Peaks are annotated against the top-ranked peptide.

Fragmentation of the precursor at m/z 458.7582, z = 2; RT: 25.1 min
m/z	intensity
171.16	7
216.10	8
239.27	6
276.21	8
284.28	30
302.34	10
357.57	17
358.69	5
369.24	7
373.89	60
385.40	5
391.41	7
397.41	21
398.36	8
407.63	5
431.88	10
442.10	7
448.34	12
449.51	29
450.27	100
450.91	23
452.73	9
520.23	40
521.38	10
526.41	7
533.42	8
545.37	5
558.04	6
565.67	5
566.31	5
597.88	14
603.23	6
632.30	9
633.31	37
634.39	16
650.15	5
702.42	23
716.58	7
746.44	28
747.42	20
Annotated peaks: 373.89 [y6²⁺]; 520.23 [y4]; 633.31 [y5]; 284.28 [b3]; 746.44 [y6]; 397.41 [b4]; 634.39 [y5 13C]; 521.38 [y4 13C]; 398.36 [b4 13C]; 276.21 [y2]; 171.16 [b2]; 526.41 [b5]
Proposed peptide: GIILEDTR (0.99)
Mods: none | Elemental formula: C39H69N11O14 | Theoretical neutral mass: 915.5025 Da | Explained intensity: 42% | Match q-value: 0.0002 | Taxon: Eubacterium limosum

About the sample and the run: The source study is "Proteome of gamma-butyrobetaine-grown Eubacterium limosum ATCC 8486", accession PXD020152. The sample was taken from Eubacterium limosum. Peptides were generated by digestion with trypsin. Measurements were performed with Orbitrap Fusion as the instrument. Fragments were measured at unit resolution, so match them within 0.5 m/z.